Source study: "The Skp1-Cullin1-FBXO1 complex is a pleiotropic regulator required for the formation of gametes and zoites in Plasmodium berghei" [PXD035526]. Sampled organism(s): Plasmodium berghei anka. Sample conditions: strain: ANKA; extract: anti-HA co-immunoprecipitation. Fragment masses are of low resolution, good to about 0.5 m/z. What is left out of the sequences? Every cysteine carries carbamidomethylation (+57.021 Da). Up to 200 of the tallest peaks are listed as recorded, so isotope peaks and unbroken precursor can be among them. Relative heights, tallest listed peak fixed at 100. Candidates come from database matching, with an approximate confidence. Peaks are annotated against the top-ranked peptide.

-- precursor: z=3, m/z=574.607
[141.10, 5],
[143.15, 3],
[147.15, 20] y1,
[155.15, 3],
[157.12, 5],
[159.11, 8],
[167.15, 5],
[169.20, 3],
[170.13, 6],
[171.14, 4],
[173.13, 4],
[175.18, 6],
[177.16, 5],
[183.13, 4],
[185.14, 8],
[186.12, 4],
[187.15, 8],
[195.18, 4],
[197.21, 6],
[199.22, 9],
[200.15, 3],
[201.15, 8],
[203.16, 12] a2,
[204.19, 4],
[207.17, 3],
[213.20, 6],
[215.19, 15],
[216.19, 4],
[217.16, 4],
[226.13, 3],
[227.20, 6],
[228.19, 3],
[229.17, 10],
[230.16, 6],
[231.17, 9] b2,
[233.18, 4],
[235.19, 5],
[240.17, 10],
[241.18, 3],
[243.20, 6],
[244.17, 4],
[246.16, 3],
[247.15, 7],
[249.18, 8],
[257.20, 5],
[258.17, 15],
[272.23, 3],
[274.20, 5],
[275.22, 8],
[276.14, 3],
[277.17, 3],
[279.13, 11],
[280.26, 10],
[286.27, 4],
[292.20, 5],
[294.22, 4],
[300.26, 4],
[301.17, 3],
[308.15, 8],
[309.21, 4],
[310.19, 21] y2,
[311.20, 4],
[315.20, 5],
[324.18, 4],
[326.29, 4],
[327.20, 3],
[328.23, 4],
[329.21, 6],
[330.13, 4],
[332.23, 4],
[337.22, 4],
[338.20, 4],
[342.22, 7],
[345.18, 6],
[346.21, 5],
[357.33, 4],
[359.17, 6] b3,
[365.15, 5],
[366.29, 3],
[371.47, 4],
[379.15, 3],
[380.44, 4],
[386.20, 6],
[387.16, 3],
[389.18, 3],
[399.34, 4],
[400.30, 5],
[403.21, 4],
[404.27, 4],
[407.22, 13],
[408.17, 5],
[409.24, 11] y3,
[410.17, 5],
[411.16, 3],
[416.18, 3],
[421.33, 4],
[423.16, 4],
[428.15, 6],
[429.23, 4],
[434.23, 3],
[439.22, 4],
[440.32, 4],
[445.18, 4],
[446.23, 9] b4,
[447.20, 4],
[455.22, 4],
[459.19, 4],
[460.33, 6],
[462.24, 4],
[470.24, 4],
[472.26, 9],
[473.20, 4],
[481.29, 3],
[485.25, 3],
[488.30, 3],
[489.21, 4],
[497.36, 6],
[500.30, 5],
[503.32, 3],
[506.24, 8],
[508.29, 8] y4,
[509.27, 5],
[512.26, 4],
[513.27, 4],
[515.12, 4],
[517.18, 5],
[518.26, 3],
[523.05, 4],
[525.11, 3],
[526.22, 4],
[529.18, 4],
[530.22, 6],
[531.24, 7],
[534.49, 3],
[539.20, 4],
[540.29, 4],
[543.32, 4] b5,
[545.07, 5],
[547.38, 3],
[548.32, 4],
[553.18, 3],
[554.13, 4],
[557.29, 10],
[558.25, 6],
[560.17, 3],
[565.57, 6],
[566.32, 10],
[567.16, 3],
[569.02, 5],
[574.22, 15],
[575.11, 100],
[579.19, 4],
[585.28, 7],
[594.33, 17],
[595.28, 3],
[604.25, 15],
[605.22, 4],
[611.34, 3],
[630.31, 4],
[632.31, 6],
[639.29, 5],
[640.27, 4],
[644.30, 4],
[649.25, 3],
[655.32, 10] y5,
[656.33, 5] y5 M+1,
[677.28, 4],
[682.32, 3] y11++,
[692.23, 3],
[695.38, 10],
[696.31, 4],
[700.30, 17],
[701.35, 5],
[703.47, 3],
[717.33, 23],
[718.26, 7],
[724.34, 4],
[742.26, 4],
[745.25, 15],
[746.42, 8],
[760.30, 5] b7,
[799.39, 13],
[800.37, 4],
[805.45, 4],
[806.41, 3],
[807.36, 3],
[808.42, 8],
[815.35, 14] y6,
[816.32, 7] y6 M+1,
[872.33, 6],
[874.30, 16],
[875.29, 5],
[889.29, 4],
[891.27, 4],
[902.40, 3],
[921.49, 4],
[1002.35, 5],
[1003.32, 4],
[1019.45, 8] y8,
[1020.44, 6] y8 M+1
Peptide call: TEKSPCGFCFVVYK, probability 99%
Explained intensity: 13%
Stretches of unproven order: T1-E2